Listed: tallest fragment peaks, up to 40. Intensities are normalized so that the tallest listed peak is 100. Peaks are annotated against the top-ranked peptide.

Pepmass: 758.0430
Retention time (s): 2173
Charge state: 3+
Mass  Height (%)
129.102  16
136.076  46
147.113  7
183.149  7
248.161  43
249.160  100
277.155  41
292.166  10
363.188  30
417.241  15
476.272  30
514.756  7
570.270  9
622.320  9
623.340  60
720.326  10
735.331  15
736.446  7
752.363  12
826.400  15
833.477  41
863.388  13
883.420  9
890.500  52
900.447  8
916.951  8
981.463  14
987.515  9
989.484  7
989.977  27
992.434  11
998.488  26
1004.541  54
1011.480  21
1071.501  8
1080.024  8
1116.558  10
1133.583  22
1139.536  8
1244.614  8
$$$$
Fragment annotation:
129.102 → y1-H2O
136.076 → Y immonium
147.113 → y1
248.161 → y2
249.160 → a2
277.155 → b2
292.166 → internal-YK
363.188 → y3
417.241 → y7^2
476.272 → y4
570.270 → b9^2
622.320 → y11-H2O^2
623.340 → y5
720.326 → b12^2
752.363 → parent-NH3^3
826.400 → b6
833.477 → y7
883.420 → b7
890.500 → y8
916.951 → y16^2
987.515 → y9-NH3
989.484 → y17-H2O^2
989.977 → y17-NH3^2
998.488 → y17^2
1004.541 → y9
1011.480 → b8
1071.501 → y18-NH3^2
1080.024 → y18^2
1116.558 → y10-NH3
1133.583 → y10
1139.536 → b9
1244.614 → y11-NH3
Peptide candidates:
  LYYKEEGQQENGPIFLDTK: secure, 99%
Modifications: none; Chemical formula: C103H154N24O34; Calculated mass: 2271.1059 Da; Mass error: +0.5 ppm; Matched intensity: 90%; Measured neutral mass: 2271.107 Da; Order not shown by the fragments: K4-E6, P13-I14

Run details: Sample details: run type: standard. Acquired with HCD fragmentation. No biological sample was used; the peptides were synthesised.